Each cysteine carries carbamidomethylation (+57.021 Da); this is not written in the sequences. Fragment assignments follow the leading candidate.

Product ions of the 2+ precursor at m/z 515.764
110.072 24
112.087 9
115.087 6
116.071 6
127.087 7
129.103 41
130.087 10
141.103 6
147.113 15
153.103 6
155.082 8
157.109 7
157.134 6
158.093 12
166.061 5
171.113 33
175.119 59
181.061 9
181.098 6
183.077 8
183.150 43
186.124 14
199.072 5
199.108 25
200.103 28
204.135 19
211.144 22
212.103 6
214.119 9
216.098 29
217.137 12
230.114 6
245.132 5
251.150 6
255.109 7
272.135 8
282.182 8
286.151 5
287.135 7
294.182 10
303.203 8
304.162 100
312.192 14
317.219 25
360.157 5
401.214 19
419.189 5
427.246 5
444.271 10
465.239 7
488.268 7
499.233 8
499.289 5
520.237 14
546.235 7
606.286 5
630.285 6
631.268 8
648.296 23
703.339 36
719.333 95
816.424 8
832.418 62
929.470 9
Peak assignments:
175.119,y1 +R
304.162,y2 +E
419.189,y3 +D
520.237,y4 +T
648.296,y5 +Q
719.333,y6 +A
832.418,y7 +L
929.470,y8 +P
465.239,y8^2+
199.108,b2 +TP
312.192,b3 +L
157.109,y1-H2O
158.093,y1-NH3
286.151,y2-H2O
287.135,y2-NH3
630.285,y5-H2O
631.268,y5-NH3
181.098,b2-H2O
294.182,b3-H2O
171.113,a2
183.150,int. PL-CO
200.103,int. AQ
211.144,int. PL
212.103,int. QT-H2O
230.114,int. QT
282.182,int. PLA
112.087,imm. R-NH3
Match: TPLAQTDER (0.99)
Formula: C42H71N13O17
Calculated mass: 1029.5091 Da
Matched intensity: 60%
Backbone bonds with an ion: 8 of 8
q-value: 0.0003
Observed mass: 1029.513 Da

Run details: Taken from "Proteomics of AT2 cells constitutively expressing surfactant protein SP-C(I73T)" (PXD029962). The origin of the sample is Mus musculus. Sample details: strain: C57BL/6J; material: isolated lung alveolar type 2 cells; genotype: Sftpc I73T knock-in with Emc3 deletion in AT2 cells (I73T/CreERT;Emc3 flox/flox). Protease: trypsin. MS/MS on Q Exactive HF, fragmentation by HCD.